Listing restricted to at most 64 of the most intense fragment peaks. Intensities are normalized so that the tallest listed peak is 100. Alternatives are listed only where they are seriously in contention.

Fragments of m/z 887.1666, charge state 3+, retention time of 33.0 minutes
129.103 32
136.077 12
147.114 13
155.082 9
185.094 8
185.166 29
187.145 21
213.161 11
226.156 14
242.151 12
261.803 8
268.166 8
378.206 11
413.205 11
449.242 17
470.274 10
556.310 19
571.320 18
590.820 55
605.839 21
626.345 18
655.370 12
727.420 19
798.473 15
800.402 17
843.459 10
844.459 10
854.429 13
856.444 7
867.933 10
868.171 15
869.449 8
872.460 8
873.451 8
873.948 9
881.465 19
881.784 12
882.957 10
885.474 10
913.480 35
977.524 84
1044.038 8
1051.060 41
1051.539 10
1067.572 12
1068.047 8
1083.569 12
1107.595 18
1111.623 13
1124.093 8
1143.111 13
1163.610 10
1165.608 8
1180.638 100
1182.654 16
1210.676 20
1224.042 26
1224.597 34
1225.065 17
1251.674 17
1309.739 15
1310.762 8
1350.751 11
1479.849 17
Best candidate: AKGVSLELPTDVVVAPGLGEGVTPTPR
Assignment confidence: 90%
Calculated monoisotopic mass: 2658.4592 Da | Bonds covered: 12 of 26 | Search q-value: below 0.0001 | Protein: Phosphoglycerate kinase (pgk, A0A8S0WDY2) | Position in protein: 256-282 | Protein's organism: Acididesulfobacillus acetoxydans | Measured neutral mass: 2658.478 Da
Peak identities:
m/z 268.166: VAP internal
m/z 413.205: PTDV internal
m/z 470.274: y4
m/z 556.310: b11^2+
m/z 571.320: y5
m/z 590.820: y12^2+
m/z 605.839: b12^2+
m/z 626.345: y13^2+
m/z 655.370: b13^2+
m/z 727.420: y7
m/z 798.473: b8
m/z 856.444: y8
m/z 913.480: y9
m/z 1044.038: y21-NH3^2+
m/z 1083.569: y11
m/z 1163.610: y12-NH3
m/z 1180.638: y12
m/z 1210.676: b12
m/z 1251.674: y13
m/z 1309.739: b13
m/z 1350.751: y14
m/z 1479.849: b15

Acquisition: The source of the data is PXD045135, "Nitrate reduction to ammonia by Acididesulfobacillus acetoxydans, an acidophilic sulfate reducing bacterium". The sample was sourced from Acididesulfobacillus acetoxydans. Sample conditions: strain: DSM 29876; material: cells; medium: anoxic basal medium with glycerol and yeast extract; time: mid-exponential phase; treatment: sulfate as electron acceptor (20 mM sulfate). Digestion of the proteins employed trypsin. Fragmentation: HCD; instrument: Orbitrap Exploris 480.